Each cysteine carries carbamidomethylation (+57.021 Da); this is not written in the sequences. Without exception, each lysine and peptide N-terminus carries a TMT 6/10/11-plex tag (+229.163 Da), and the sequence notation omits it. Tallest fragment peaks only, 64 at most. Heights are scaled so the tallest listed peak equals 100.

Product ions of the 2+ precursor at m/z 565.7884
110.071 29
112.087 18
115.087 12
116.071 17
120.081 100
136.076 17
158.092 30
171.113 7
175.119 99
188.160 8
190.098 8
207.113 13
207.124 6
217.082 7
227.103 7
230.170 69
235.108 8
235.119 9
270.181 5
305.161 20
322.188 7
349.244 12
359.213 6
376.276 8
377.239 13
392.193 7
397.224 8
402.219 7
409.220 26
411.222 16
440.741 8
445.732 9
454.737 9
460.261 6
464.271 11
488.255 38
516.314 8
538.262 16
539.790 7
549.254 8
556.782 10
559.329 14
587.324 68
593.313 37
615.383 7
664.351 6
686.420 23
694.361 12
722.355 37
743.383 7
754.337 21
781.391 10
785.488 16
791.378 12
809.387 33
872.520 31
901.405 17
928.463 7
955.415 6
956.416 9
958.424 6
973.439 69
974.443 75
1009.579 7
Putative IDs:
1. FSEESFR: 0.99
Precursor error: +1.4 ppm; Cleavages seen: 6 of 6; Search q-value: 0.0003; Precursor neutral mass: 1129.562 Da
Assignments: 112.087 is imm(R-NH3) | 120.081 is imm(F) | 158.092 is y1-NH3 | 175.119 is y1 | 230.170 is whole tag | 305.161 is y2-NH3 | 322.188 is y2 | 349.244 is a1 | 377.239 is b1 | 392.193 is y3-NH3 | 409.220 is y3 | 464.271 is b2 | 538.262 is y4 | 556.782 is precursor-H2O++ | 593.313 is b3 | 694.361 is a4 | 722.355 is b4 | 754.337 is y6 | 781.391 is a5 | 791.378 is b5-H2O | 809.387 is b5

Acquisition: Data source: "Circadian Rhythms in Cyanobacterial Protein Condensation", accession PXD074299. Species sampled: Synechococcus elongatus PCC 7942 = FACHB-805. Sample details: strain: PCC 7942; time: dawn; extract: insoluble pellet fraction. Protease: trypsin. Which instrument and fragmentation? Orbitrap Fusion Lumos and HCD.